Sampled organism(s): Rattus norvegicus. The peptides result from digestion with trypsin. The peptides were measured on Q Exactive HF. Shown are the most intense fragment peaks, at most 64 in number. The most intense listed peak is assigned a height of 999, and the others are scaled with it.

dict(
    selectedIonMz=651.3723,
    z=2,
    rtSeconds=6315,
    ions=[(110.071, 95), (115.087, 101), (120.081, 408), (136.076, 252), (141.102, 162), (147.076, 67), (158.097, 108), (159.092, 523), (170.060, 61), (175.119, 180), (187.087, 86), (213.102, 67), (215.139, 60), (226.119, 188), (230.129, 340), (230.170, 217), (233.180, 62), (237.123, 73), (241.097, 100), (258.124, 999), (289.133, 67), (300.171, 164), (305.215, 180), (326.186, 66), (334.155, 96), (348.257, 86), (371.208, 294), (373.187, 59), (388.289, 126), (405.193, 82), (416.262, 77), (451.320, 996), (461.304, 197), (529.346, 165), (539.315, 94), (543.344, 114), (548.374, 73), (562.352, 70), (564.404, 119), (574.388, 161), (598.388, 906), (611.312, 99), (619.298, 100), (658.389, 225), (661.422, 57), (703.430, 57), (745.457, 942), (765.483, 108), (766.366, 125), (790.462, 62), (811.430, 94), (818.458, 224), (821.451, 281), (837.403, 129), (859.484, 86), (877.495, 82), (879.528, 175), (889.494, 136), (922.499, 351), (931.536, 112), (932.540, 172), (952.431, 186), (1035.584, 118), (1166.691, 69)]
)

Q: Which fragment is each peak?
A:
120.08: immonium F
159.09: immonium W
230.13: a2
258.12: b2
300.17: internal LW
305.22: whole tag
334.16: internal WF
371.21: b3
451.32: y1
598.39: y2
745.46: y3
931.54: y4

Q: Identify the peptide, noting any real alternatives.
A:
1. WALWFFK(tmtpro) (98%)

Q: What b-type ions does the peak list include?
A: b2 and b3.

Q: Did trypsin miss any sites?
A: The peptide contains none.

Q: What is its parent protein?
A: Eukaryotic translation initiation factor 4E (Eif4e, P63074), residues 43 to 49; number of other genes with the same peptide: 1.